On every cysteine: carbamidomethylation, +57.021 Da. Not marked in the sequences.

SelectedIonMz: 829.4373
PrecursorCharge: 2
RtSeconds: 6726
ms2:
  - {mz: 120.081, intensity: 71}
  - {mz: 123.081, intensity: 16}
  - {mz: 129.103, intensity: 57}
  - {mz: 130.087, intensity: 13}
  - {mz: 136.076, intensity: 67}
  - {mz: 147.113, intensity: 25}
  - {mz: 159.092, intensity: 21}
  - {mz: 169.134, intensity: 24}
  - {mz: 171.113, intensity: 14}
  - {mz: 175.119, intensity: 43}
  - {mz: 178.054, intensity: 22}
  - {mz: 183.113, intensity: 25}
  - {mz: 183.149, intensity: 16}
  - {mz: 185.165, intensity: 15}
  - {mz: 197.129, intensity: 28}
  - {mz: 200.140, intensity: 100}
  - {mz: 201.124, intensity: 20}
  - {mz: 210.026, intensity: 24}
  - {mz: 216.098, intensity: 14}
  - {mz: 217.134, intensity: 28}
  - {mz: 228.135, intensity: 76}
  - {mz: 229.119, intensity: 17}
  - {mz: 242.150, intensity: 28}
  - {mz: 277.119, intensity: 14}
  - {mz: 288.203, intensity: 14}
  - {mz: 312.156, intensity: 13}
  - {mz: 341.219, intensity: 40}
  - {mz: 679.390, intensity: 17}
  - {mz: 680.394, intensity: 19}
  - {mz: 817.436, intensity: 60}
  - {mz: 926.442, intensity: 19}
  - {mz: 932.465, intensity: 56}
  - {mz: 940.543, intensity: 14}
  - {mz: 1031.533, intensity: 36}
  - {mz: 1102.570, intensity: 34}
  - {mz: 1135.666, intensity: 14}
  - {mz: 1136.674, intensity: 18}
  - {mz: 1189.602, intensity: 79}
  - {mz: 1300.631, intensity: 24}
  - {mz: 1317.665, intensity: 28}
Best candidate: NILQSAVD(+14.02)ANMNVVR (20%); or NILQSAVDANMNVVR(+14.02) (20%); or another sequence or form (60%)
These differ only in where the modification sits.
Neutral mass: 1656.860 Da
Peak labels, taking the likeliest candidate: 200.14 -> a2, 1189.60 -> y11, 228.14 -> b2, 932.47 -> y8, 175.12 -> y1, 341.22 -> b3, 1031.53 -> y9, 1102.57 -> y10, 1317.67 -> y12, 242.15 -> LQ internal, 1300.63 -> y12-NH3, 201.12 -> VD(+14.02)-CO internal, 229.12 -> VD(+14.02) internal, 171.11 -> AV internal, 216.10 -> QS internal

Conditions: Peptides were generated by digestion with trypsin. Tandem mass spectra were obtained on Q Exactive by means of HCD fragmentation.